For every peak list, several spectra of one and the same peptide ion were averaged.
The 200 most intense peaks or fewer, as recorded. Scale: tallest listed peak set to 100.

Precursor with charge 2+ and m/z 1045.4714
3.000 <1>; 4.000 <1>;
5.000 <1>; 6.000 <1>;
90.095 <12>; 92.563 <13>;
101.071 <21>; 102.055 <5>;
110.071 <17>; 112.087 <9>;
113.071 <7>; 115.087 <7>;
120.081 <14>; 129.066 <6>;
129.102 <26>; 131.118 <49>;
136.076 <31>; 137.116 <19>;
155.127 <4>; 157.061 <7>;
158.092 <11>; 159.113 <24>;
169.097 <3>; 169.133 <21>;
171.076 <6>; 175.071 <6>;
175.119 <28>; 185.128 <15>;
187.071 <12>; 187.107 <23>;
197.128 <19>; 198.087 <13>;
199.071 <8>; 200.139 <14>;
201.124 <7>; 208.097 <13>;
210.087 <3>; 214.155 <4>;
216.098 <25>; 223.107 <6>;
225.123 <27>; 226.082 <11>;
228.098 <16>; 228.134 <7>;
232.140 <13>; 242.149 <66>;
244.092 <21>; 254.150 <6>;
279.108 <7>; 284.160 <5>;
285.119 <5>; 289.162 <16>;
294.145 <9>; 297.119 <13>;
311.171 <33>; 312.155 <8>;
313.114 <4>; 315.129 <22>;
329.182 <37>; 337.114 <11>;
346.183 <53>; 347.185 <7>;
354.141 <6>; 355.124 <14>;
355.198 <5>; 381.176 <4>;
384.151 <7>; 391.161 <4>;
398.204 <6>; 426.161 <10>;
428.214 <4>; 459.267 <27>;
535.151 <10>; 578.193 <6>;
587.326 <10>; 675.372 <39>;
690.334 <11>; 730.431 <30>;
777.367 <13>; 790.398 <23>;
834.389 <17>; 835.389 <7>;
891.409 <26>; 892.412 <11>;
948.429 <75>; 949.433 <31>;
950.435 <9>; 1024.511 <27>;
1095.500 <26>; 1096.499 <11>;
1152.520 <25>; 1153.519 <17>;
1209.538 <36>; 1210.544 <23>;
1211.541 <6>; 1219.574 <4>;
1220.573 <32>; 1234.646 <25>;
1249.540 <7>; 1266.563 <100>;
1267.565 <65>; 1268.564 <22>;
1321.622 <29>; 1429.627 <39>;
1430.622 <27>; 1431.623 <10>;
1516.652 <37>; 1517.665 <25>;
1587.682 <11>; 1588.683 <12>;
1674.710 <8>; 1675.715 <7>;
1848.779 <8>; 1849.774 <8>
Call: LQSSSASYGGGFGGGSCQLGGGR, 99%
PTMs: none
Share of listed intensity explained: 61%
Bond coverage: 20 of 22
Peaks accounted for:
  101.071 immonium Q
  112.087 immonium R-NH3
  120.081 immonium F
  136.076 immonium Y
  157.061 internal SS-H2O
  158.092 y1-NH3
  175.071 internal SS
  175.119 y1
  198.087 internal QS-H2O
  214.155 a2
  216.098 internal QS
  225.123 b2-NH3
  228.134 internal LGG
  232.140 y2
  242.149 b2
  289.162 y3
  311.171 b3-H2O
  312.155 b3-NH3
  329.182 b3
  346.183 y4
  347.185 y4 M+1
  398.204 b4-H2O
  459.267 y5
  587.326 y6
  690.334 y7
  777.367 y8
  834.389 y9
  835.389 y9 M+1
  891.409 y10
  892.412 y10 M+1
  948.429 y11
  949.433 y11 M+1
  950.435 y11 M+2
  1095.500 y12
  1096.499 y12 M+1
  1152.520 y13
  1153.519 y13 M+1
  1209.538 y14
  1210.544 y14 M+1
  1211.541 y14 M+2
  1249.540 y15-NH3
  1266.563 y15
  1267.565 y15 M+1
  1268.564 y15 M+2
  1429.627 y16
  1430.622 y16 M+1
  1431.623 y16 M+2
  1516.652 y17
  1517.665 y17 M+1
  1587.682 y18
  1588.683 y18 M+1
  1848.779 y21
  1849.774 y21 M+1

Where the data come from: Material from Escherichia coli was analysed. Which fragmentation method? HCD.